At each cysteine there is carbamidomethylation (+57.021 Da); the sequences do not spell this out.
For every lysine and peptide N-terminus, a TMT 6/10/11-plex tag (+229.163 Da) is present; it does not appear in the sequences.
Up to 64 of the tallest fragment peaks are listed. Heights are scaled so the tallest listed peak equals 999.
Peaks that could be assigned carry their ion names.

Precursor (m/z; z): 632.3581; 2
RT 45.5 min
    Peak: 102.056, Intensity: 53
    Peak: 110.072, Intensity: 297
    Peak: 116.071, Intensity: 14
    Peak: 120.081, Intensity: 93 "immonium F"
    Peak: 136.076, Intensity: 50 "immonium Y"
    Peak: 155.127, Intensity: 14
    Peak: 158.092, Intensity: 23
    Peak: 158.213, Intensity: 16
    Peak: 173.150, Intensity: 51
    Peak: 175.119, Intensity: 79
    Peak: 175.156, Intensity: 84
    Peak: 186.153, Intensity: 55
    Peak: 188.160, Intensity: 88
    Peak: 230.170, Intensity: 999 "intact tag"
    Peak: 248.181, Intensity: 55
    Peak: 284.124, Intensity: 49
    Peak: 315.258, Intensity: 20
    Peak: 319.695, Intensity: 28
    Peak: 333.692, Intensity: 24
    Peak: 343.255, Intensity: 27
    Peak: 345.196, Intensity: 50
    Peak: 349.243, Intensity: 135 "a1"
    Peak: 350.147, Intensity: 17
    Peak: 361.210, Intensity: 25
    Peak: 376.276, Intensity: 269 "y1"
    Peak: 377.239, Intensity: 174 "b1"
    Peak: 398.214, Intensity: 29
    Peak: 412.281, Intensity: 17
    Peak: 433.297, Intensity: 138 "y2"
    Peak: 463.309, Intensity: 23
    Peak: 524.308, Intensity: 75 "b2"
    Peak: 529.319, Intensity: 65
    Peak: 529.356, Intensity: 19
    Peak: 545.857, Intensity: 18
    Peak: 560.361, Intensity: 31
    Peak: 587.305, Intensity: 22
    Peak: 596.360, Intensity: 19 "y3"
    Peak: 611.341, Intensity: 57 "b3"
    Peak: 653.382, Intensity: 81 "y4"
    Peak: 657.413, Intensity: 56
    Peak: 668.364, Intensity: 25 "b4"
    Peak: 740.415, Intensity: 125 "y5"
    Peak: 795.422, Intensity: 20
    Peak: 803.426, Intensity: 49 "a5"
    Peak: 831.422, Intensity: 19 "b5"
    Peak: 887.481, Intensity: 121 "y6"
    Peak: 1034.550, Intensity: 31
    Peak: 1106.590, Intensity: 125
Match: FFSGYGK
Confidence: 0.99
Modified residues: only the fixed ones
Chemical formula: C56[13C]8H92N10[15N]2O14
Calculated monoisotopic mass: 1262.7065 Da
Bond coverage: 6 of 6
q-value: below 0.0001
Source protein: Serine and arginine rich splicing factor 6a isoform X1 (srsf6a, A0A8M2B8T5)
Protein positions: 21-27
Observed mass: 1262.702 Da
Residues the ladder does not order: none

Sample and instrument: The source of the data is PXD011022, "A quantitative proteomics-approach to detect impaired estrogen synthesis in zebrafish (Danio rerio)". Species sampled: Danio rerio. Sample details: material: testis; time: 21 days exposure. Digestion was done with trypsin. Recorded on Q Exactive.